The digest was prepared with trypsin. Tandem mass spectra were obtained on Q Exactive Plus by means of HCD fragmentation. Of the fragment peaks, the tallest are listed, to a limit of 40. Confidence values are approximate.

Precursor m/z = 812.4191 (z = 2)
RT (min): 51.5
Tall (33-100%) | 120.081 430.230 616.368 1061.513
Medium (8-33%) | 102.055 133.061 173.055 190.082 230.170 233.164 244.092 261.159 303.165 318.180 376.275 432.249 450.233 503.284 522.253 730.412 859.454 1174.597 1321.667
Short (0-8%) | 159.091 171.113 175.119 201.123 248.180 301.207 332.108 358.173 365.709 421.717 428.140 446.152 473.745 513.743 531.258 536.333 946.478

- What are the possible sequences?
  (tmt)-AMALNESDIFLGN (99%)

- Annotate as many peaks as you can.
  imm. E: 102.055
imm. F: 120.081
y1: 133.061
internal LG: 171.113
y2-NH3: 173.055
y2: 190.082
intact tag: 230.170
internal IF-CO: 233.164
internal NE: 244.092
internal IF: 261.159
b1: 301.207
y3: 303.165
internal FLG: 318.180
internal ESD: 332.108
b2: 432.249
internal NESD: 446.152
y4: 450.233
b3: 503.284
b4: 616.368
b5: 730.412
b6: 859.454
b7: 946.478
b8: 1061.513
b9: 1174.597
b10: 1321.667

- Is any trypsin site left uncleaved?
  The peptide contains none.

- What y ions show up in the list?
  y1, y2, y3 and y4.

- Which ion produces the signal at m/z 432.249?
  The peak at m/z 432.249 belongs to b2, i.e. the first 2 residues (AM), charge 1+.

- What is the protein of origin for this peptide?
  ABC transporter substrate-binding protein (E8L03_18660, A0ABX6NM77), residues 74 to 86 (not unique: other genes encoding it, 1).